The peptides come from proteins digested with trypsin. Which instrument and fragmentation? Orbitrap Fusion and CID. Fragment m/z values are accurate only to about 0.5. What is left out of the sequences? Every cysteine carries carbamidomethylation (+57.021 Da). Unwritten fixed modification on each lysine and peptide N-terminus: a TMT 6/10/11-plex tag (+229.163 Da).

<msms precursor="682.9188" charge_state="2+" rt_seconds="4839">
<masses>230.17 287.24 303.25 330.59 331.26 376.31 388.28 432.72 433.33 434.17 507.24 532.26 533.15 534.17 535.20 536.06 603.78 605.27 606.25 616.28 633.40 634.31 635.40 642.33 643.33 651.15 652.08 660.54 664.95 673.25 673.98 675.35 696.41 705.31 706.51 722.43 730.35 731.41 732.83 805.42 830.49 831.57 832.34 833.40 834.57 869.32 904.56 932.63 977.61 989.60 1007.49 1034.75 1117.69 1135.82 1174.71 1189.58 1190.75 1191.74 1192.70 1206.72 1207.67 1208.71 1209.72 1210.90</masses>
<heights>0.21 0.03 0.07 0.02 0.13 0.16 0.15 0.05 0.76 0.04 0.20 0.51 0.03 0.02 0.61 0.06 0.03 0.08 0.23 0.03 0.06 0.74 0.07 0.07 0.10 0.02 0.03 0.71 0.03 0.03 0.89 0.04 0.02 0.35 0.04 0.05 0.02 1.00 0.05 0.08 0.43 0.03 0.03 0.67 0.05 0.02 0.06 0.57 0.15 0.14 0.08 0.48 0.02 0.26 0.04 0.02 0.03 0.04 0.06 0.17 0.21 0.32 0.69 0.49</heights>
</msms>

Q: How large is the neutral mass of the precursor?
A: The value is 1363.823 Da, the product of (m/z − 1.00728) and 2.

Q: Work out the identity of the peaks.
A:
y1 +K 376.31
y2 +G 433.33
y3 +V 532.26
y4 +Q 660.54
y5 +A 731.41
y6 +V 830.49
y7 +F 977.61
y8 +G 1034.75
b1 +T 331.26
b2 +G 388.28
b3 +F 535.20
b4 +V 634.31
b5 +A 705.31
b6 +Q 833.40
b7 +V 932.63
b8 +G 989.60
y4-17 643.33
b4-18 616.28
a1 303.25
a3 507.24
a4 606.25
a7 904.56
p-18^2 673.98
y2 M+1 434.17
y3 M+1 533.15
b3 M+1 536.06
b4 M+1 635.40
b5 M+1 706.51
y6 M+1 831.57
b6 M+1 834.57

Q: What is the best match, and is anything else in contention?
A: TGFVAQVGK
How sure: almost certain

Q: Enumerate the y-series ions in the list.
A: y1, y2, y3, y4, y5, y6, y7 and y8.

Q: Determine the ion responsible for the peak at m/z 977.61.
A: The peak at m/z 977.61 is y7: the last 7 residues (FVAQVGK), charge 1+.

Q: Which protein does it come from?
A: Eukaryotic translation initiation factor 2 subunit beta (PAPYR_1563, A0ABQ8URW9), residues 209 to 217.

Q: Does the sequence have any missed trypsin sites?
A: Zero.